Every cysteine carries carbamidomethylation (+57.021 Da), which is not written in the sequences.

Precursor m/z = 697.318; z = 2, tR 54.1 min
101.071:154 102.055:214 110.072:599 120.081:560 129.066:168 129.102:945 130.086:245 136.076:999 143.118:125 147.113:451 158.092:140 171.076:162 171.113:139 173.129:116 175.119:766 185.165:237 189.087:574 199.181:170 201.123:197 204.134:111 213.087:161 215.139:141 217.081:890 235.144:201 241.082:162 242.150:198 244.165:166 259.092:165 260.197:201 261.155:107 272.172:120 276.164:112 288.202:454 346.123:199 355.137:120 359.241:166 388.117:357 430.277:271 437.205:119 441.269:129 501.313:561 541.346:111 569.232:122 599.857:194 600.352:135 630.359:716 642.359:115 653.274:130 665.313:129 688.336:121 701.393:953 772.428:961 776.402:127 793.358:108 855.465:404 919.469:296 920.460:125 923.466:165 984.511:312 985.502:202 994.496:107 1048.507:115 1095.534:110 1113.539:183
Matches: {"SEEEM[+15.9949]AAEAAALR": "99%"}
Theoretical neutral mass: 1392.6191 Da
Share of listed intensity explained: 45%
Backbone bonds with an ion: 11 of 12
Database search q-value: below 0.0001
Taxon: Homo sapiens
Observed mass: 1392.621 Da
Fragment ions:
101.071 154 ?
102.055 214 imm(E)
110.072 599 ?
120.081 560 ?
129.066 168 ?
129.102 945 ?
130.086 245 ?
136.076 999 ?
143.118 125 ?
147.113 451 ?
158.092 140 y1-NH3
171.076 162 ?
171.113 139 ?
173.129 116 ?
175.119 766 y1
185.165 237 ?
189.087 574 a2
199.181 170 ?
201.123 197 ?
204.134 111 ?
213.087 161 ?
215.139 141 ?
217.081 890 b2
235.144 201 ?
241.082 162 ?
242.150 198 ?
244.165 166 ?
259.092 165 ?
260.197 201 ?
261.155 107 ?
272.172 120 ?
276.164 112 ?
288.202 454 y2
346.123 199 b3
355.137 120 ?
359.241 166 y3
388.117 357 ?
430.277 271 y4
437.205 119 ?
441.269 129 ?
501.313 561 y5
541.346 111 ?
569.232 122 ?
599.857 194 ?
600.352 135 ?
630.359 716 y6
642.359 115 ?
653.274 130 ?
665.313 129 parent-CH4SO²⁺
688.336 121 ?
701.393 953 y7
772.428 961 y8
776.402 127 ?
793.358 108 ?
855.465 404 y9-CH4SO
919.469 296 y9
920.460 125 ?
923.466 165 ?
984.511 312 y10-CH4SO
985.502 202 ?
994.496 107 ?
1048.507 115 y10
1095.534 110 ?
1113.539 183 ?

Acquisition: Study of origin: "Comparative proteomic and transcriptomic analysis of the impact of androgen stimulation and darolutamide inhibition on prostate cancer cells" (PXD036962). The sample derives from Homo sapiens. Androgen-sensitive VCaP prostate cancer cells were stimulated with the synthetic androgen R1881 and treated with the AR antagonist darolutamide, and profiled by label-free proteomics at two time points. The study compares protein responses with transcript responses to androgen stimulation and AR inhibition. Sample details: strain: VCaP; material: prostate cancer cell line. Proteolysis: trypsin. The mass spectrometer used was Q Exactive Plus, with HCD as the fragmentation method.